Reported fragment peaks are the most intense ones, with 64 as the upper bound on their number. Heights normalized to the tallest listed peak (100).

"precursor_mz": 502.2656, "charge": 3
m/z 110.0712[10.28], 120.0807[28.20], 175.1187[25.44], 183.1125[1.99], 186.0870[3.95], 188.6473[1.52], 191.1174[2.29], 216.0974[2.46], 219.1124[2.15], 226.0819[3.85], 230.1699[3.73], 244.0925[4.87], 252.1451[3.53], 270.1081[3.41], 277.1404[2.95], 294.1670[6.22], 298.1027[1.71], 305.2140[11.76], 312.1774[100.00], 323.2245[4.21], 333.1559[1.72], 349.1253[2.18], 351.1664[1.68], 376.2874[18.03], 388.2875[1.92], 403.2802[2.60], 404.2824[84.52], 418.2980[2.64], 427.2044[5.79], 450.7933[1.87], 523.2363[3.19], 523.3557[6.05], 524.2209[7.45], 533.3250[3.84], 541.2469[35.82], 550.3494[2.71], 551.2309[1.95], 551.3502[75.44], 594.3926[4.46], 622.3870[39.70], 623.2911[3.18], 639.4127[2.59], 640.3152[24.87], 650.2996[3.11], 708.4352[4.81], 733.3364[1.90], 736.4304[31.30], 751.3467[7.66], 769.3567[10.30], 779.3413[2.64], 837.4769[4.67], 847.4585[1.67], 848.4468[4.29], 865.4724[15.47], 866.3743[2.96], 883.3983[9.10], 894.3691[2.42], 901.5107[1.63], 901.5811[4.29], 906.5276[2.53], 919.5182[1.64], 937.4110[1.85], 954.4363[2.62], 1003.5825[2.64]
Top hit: [+304.2071]-VFANEVNDHR
Estimated confidence: 99%
Not ruled out: none found
Formula: C59[13C]7H102N18[15N]2O20 | Theoretical neutral mass: 1503.7755 Da | Precursor mass error: -0.3 ppm | Matched intensity: 90% | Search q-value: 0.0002 | Taxon: Mus musculus | Order not fixed by the main ion series: none
Marked peaks: 175.1187: y1; 312.1774: y2; 427.2044: y3; 541.2469: y4; 640.3152: y5; 769.3567: y6; 883.3983: y7; 954.4363: y8; 404.2824: b1; 551.3502: b2; 622.3870: b3; 736.4304: b4; 865.4724: b5; 294.1670: y2-H2O; 523.2363: y4-H2O; 524.2209: y4-NH3; 623.2911: y5-NH3; 751.3467: y6-H2O; 866.3743: y7-NH3; 937.4110: y8-NH3; 847.4585: b5-H2O; 848.4468: b5-NH3; 376.2874: a1; 523.3557: a2; 594.3926: a3; 708.4352: a4; 837.4769: a5; 186.0870: AN internal; 191.1174: FA-CO internal; 216.0974: NE-CO internal; 219.1124: FA internal; 226.0819: NE-H2O internal; 244.0925: NE internal; 333.1559: FAN internal; 110.0712: immonium H; 120.0807: immonium F; 305.2140: intact tag

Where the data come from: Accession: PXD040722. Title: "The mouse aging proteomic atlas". The origin of the sample is Mus musculus. The sample: strain: C57BL/6J; genotype: wild type; mixed in run: ages 6, 15, 24 and 30 months. The enzyme used for digestion was trypsin. Note that the instrument was Orbitrap Fusion Lumos.